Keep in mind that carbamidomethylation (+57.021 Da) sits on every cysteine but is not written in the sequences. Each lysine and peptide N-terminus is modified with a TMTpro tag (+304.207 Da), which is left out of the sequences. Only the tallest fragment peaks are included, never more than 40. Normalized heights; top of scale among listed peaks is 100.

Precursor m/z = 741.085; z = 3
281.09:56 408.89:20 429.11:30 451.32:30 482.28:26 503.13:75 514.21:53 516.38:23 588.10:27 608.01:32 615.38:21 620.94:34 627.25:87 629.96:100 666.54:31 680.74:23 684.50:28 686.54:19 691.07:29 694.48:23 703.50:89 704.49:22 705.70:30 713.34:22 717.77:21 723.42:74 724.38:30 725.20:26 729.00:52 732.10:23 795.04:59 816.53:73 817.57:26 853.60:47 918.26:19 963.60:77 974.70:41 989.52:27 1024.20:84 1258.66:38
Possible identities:
1. VAEVIFPTADSTAVELVR: fairly confident
Molecular formula: C94[13C]7H166N22[15N]2O31
Intensity explained: 52%
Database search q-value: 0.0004
Species: Homo sapiens
Precursor neutral mass: 2220.233 Da
Residues whose order the peaks leave open: V1-I5, P7-A9, D10-S11
Peak labels: 629.96 -> y12(2+); 703.50 -> b4 or y13(2+); 1024.20 -> b17(2+); 963.60 -> b6; 816.53 -> b5; 795.04 -> b13-H2O(2+); 853.60 -> b14(2+); 974.70 -> b16(2+); 1258.66 -> y12; 608.01 -> b9-H2O(2+); 989.52 -> y9; 482.28 -> b6(2+); 817.57 -> b5 13C; 694.48 -> y13-H2O(2+); 516.38 -> y4; 717.77 -> b11(2+); 615.38 -> y5; 408.89 -> b5(2+); 686.54 -> y6; 918.26 -> b15(2+)

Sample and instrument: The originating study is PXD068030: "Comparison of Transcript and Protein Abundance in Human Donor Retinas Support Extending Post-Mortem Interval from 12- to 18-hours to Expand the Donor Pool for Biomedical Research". Organism(s): Homo sapiens. Recorded for this sample: material: retina (macular punch inferior to fovea); mixed in multiplex: post-mortem interval 12 h and 18 h, 7 donors; fraction: high pH fraction 26% acetonitrile. The proteins underwent trypsin digestion. Peptides were fragmented with CID and the spectra were recorded on Orbitrap Eclipse. Fragment m/z values are accurate only to about 0.5.